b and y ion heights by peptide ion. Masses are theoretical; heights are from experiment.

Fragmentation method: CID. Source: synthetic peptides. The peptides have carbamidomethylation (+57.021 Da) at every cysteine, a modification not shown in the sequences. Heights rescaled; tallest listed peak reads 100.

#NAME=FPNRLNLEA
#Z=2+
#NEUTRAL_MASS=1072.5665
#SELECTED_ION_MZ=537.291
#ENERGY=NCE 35
219.098[3] = y2
245.128[1] = b2
258.140[1] = b4 2+
332.182[4] = y3
358.208[1] = y6 2+
359.171[1] = b3
371.703[2] = b6 2+
415.230[1] = y7 2+
428.245[8] = b7 2+
446.225[2] = y4
463.756[20] = y8 2+
492.767[100] = b8 2+
515.273[7] = b4
559.309[1] = y5
628.357[6] = b5
715.410[1] = y6
742.399[11] = b6
829.453[5] = y7
855.484[23] = b7
926.505[2] = y8
984.526[1] = b8

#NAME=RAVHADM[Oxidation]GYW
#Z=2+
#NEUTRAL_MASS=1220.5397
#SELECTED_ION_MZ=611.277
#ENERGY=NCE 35
205.097[8] = y1
228.146[1] = b2
268.159[1] = b5 2+
325.672[3] = b6 2+
327.214[13] = b3
368.160[9] = y2
399.190[9] = b7 2+
425.182[1] = y3
427.701[46] = b8 2+
448.174[1] = y7 2+
464.273[27] = b4
497.708[1] = y8 2+
509.232[100] = b9 2+
533.227[1] = y9 2+
535.310[16] = b5
572.217[8] = y4
650.337[21] = b6
687.244[5] = y5
758.281[7] = y6
797.372[8] = b7
854.394[10] = b8
895.340[13] = y7
994.409[2] = y8
1017.457[17] = b9
1065.446[1] = y9

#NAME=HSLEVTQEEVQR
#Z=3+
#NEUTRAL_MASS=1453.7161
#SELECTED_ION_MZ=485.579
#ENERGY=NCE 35
152.092[1] = y2 2+
175.119[17] = y1
201.627[5] = y3 2+
225.098[4] = b2
234.116[8] = b4 2+
266.148[2] = y4 2+
283.650[4] = b5 2+
303.178[33] = y2
330.669[14] = y5 2+
334.174[70] = b6 2+
338.182[4] = b3
394.698[62] = y6 2+
398.203[22] = b7 2+
402.246[53] = y3
445.222[39] = y7 2+
462.725[77] = b8 2+
467.225[57] = b4
494.757[4] = y8 2+
527.246[47] = b9 2+
531.289[68] = y4
559.278[3] = y9 2+
566.293[100] = b5
576.780[49] = b10 2+
615.820[3] = y10 2+
640.810[27] = b11 2+
659.336[3] = y11 2+
660.331[97] = y5
667.341[48] = b6
788.390[30] = y6
795.400[26] = b7
889.437[2] = y7
924.442[5] = b8
988.506[1] = y8
1053.485[8] = b9
1152.553[1] = b10
1230.632[1] = y10

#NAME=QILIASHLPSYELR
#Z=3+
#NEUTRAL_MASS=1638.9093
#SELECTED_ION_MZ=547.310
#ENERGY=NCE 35
175.119[1] = y1
209.126[1] = y3 2+
242.150[3] = b2
288.203[14] = y2
290.658[1] = y4 2+
334.174[1] = y5 2+
355.234[2] = b3
382.227[1] = b7 2+
417.246[2] = y3
438.769[3] = b8 2+
439.243[13] = y7 2+
468.318[2] = b4
487.295[1] = b9 2+
507.772[6] = y8 2+
551.288[2] = y9 2+
580.309[4] = y4
586.807[77] = y10 2+
612.343[1] = b11 2+
626.387[1] = b6
643.349[21] = y11 2+
676.864[3] = b12 2+
699.891[35] = y12 2+
733.406[1] = b13 2+
756.433[1] = y13 2+
763.446[3] = b7
764.394[100] = y6
876.530[1] = b8
877.478[8] = y7
973.583[1] = b9
1014.537[1] = y8
1060.615[1] = b10
1101.569[1] = y9
1172.606[1] = y10
1223.678[1] = b11
1352.721[1] = b12

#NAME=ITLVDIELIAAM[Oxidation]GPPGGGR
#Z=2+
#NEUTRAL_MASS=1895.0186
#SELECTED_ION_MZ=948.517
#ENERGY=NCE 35
289.162[1] = y3
328.223[1] = b3
346.183[3] = y4
408.195[1] = y9 2+
427.292[1] = b4
443.236[5] = y5
500.256[1] = y11 2+
540.289[100] = y6
542.318[3] = b5
556.798[1] = y12 2+
597.310[96] = y7
621.319[1] = y13 2+
655.403[3] = b6
677.861[1] = y14 2+
744.346[43] = y8
784.445[8] = b7
815.383[72] = y9
841.451[1] = y17 2+
886.420[75] = y10
891.975[1] = y18 2+
897.529[21] = b8
999.504[24] = y11
1010.613[26] = b9
1081.650[32] = b10
1112.588[13] = y12
1152.688[26] = b11
1241.631[11] = y13
1299.723[44] = b12
1354.715[3] = y14
1356.744[66] = b13
1453.797[2] = b14
1469.742[4] = y15
1550.850[1] = b15
1568.810[1] = y16
1607.871[2] = b16
1664.893[3] = b17
1681.894[1] = y17
1721.914[2] = b18

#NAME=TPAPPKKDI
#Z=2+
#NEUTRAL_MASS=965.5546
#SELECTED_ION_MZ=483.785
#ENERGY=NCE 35
199.108[26] = b2
247.129[11] = y2
252.163[28] = y4 2+
270.145[41] = b3
300.689[3] = y5 2+
349.216[32] = y6 2+
360.724[9] = b7 2+
367.198[5] = b4
375.224[17] = y3
384.734[96] = y7 2+
418.237[76] = b8 2+
433.261[68] = y8 2+
464.250[5] = b5
503.319[1] = y4
592.345[11] = b6
600.372[18] = y5
697.424[100] = y6
720.440[24] = b7
768.461[27] = y7
835.467[5] = b8
865.514[1] = y8

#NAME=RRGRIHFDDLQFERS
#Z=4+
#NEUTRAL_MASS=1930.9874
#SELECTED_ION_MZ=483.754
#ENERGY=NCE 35
157.108[1] = b2 2+
176.116[1] = b4 3+
213.810[1] = b5 3+
259.497[1] = b6 3+
262.151[3] = y2
269.635[3] = y4 2+
308.519[1] = b7 3+
313.210[1] = b2
320.212[1] = b5 2+
333.664[1] = y5 2+
346.862[44] = b8 3+
370.231[1] = b3
385.204[100] = b9 3+
388.741[3] = b6 2+
390.206[2] = y6 2+
391.194[9] = y3
422.899[28] = b10 3+
431.867[3] = y10 3+
462.275[6] = b7 2+
465.585[97] = b11 3+
469.561[1] = y11 3+
505.233[1] = y8 2+
514.608[6] = b12 3+
519.789[7] = b8 2+
526.332[1] = b4
538.262[41] = y4
557.622[2] = b13 3+
577.302[5] = b9 2+
609.656[1] = b14 3+
633.844[11] = b10 2+
639.416[1] = b5
647.297[2] = y10 2+
666.321[10] = y5
697.874[6] = b11 2+
771.408[1] = b12 2+
776.475[1] = b6
779.405[6] = y6
810.400[1] = y13 2+
894.432[3] = y7
923.543[1] = b7
1009.458[1] = y8
1038.570[1] = b8
1156.527[1] = y9